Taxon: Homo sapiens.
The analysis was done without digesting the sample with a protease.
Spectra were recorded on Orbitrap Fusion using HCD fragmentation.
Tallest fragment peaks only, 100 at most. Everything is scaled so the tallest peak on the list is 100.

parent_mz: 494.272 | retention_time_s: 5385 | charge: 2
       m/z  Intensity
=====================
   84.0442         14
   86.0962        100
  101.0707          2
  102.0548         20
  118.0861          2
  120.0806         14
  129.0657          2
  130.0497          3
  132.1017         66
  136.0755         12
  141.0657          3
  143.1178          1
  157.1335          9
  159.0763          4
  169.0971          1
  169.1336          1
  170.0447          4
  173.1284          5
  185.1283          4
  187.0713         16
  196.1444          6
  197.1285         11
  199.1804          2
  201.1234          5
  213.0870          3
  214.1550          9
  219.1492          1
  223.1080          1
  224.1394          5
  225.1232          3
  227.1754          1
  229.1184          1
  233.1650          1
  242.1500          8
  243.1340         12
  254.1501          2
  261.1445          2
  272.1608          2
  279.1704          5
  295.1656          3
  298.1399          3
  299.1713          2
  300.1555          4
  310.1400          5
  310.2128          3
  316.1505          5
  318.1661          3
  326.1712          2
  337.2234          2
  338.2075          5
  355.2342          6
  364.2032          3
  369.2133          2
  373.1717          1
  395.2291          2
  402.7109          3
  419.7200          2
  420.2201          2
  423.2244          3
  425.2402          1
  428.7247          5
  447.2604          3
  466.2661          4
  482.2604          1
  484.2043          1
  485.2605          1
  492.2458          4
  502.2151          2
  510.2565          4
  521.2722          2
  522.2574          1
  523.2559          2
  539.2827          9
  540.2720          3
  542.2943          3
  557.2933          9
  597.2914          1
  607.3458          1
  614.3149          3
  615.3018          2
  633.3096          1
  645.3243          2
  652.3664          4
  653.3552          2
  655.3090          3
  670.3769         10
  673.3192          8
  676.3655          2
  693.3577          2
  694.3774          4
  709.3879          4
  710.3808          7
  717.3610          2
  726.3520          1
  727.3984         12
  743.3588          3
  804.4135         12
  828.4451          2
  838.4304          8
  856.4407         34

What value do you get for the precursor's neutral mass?
Neutral mass: 986.529 Da; formula: (m/z − 1.00728) × 2.

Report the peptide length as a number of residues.
The peptide has 9 residues.

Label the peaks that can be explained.
132.1017: y(1), 261.1445: y(2), 318.1661: y(3), 633.3096: y(6), 242.1500: b(2), 355.2342: b(3), 557.2933: b(5), 670.3769: b(6), 727.3984: b(7), 856.4407: b(8), 243.1340: y(2)-H2O, 300.1555: y(3)-H2O, 615.3018: y(6)-H2O, 224.1394: b(2)-H2O, 225.1232: b(2)-NH3, 337.2234: b(3)-H2O, 338.2075: b(3)-NH3, 425.2402: b(4)-NH3, 539.2827: b(5)-H2O, 540.2720: b(5)-NH3, 652.3664: b(6)-H2O, 653.3552: b(6)-NH3, 709.3879: b(7)-H2O, 838.4304: b(8)-H2O, 101.0707: a(1), 214.1550: a(2), 828.4451: a(8), 159.0763: internal GE-CO, 173.1284: internal IS-CO, 187.0713: internal GE, 199.1804: internal LI-CO, 201.1234: internal IS, 227.1754: internal LI, 229.1184: internal DL, 298.1399: internal ISD-H2O, 316.1505: internal ISD, 373.1717: internal SDLG, 84.0442: E-H2O immonium, 86.0962: L/I immonium, 102.0548: E immonium

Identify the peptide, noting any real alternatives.
QLISDLGEL
Est. probability: 99%
Probable second peptide in the scan: FVFEPPPGV/2 at m/z 494.76, with 118.0861: y(1), 272.1608: y(3), 369.2133: y(4), 466.2661: y(5), 523.2559: b(4), 717.3610: b(6)